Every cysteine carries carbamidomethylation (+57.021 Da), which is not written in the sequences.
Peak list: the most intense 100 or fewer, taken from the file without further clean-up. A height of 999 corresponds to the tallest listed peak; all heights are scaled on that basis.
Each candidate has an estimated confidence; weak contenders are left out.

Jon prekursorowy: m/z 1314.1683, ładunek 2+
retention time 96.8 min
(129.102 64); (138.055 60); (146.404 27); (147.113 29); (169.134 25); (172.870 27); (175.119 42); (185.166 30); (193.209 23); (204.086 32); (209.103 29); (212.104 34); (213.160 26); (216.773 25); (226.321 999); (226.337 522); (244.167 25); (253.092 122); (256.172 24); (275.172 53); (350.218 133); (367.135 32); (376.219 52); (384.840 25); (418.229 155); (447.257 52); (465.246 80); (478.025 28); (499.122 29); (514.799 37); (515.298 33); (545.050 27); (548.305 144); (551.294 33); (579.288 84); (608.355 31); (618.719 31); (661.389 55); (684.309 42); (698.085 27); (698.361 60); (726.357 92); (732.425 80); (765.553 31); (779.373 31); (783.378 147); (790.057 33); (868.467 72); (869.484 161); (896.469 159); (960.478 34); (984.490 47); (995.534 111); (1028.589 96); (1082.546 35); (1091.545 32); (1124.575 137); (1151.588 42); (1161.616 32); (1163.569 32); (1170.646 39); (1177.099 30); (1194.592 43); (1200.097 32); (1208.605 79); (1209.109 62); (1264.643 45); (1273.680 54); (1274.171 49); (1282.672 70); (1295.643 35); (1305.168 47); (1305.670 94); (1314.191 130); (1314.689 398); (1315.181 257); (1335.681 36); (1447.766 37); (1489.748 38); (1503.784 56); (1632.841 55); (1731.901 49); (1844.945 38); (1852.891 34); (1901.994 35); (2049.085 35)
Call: VIHDNFGIMEGLMTTVHAITATQK (confidence 99%)
Matched intensity: 31%
Cleavages seen: 17 of 23
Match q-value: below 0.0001
Neutral mass: 2626.322 Da
Order not fixed by the main ion series: M9-M13, T14-V16
Peak assignments:
147.113: y1
275.172: y2
376.219: y3
447.257: y4
548.305: y5
661.389: y6
732.425: y7
869.484: y8
1170.646: y11
1731.901: y16
1844.945: y17
1901.994: y18
1264.643: y23++
213.160: b2
350.218: b3
465.246: b4
579.288: b5
726.357: b6
783.378: b7
896.469: b8
1177.099: b22++
129.102: y1-H2O
1082.546: b20-NH3++
185.166: a2
551.294: a5
698.361: a6
868.467: a8
1305.168: parent-H2O++
1305.670: parent-NH3++
367.135: int HDN

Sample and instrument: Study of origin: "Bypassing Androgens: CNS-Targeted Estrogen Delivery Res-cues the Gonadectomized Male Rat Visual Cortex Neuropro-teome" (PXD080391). The material is from Rattus norvegicus. The sample: strain: Brown Norway; material: visual cortex; treatment: orchiectomy. Proteins were subjected to digestion with trypsin. Data were collected on Orbitrap Exploris 480.